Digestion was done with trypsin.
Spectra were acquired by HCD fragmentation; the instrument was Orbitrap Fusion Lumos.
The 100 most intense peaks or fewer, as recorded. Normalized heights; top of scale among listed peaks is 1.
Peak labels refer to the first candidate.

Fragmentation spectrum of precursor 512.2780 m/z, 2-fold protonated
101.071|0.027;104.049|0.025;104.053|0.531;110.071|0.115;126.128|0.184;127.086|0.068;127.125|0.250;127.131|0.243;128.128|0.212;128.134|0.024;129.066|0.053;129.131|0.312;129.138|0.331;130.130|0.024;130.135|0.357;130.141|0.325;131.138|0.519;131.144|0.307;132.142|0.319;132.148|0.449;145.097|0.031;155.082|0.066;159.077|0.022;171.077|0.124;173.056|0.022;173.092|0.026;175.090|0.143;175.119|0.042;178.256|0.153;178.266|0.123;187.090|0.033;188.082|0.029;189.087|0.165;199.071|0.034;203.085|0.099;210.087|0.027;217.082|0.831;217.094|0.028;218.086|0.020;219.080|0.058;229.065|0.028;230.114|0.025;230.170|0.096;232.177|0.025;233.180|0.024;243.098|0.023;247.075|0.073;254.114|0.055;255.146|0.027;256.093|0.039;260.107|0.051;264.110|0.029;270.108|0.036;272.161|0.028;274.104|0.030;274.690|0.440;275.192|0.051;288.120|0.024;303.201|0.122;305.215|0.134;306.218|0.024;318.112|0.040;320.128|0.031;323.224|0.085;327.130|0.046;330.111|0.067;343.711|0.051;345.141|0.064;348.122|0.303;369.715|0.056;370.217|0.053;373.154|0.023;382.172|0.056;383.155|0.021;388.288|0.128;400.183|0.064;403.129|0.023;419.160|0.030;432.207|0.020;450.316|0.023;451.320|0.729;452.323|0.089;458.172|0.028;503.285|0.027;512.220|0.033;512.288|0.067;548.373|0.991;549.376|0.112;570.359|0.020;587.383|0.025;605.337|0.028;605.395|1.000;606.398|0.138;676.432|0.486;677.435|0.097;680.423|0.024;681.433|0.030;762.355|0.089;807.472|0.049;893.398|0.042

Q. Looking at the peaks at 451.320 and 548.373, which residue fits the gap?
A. The distance between the peaks is 97.053, which fits the residue mass of proline (P), 97.053.

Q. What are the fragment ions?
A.
451.320,y1+ +K(+304.21)
548.373,y2+ +P
605.395,y3+ +G
676.432,y4+ +A
807.472,y5+ +M
217.082,b2+ +TD
348.122,b3+ +M
419.160,b4+ +A
587.383,y3-H2O+
199.071,b2-H2O+
330.111,b3-H2O+
458.172,b5-H2O+
189.087,a2+
320.128,a3+
101.071,internal-AG-CO
127.086,internal-GP-CO
129.066,internal-AG
155.082,internal-GP
175.090,internal-MA-CO
203.085,internal-MA
219.080,internal-DM-CO
247.075,internal-DM
260.107,internal-MAG
318.112,internal-DMA
104.053,immonium M
305.215,tag ion
126.128,reporter
127.125,reporter
127.131,reporter
128.128,reporter
128.134,reporter
129.131,reporter
129.138,reporter
130.130,reporter
130.135,reporter
130.141,reporter
131.138,reporter
131.144,reporter
132.142,reporter
132.148,reporter
218.086,b2+ iso1
306.218,tag ion iso1
452.323,y1+ iso1
549.376,y2+ iso1
606.398,y3+ iso1
677.435,y4+ iso1

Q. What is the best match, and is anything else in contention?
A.
1. TDMAGPK(+304.21): probable, 95%

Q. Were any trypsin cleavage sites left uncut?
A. No site was missed.

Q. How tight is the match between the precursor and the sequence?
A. The deviation from the calculated m/z of 512.2768 is +2.3 ppm.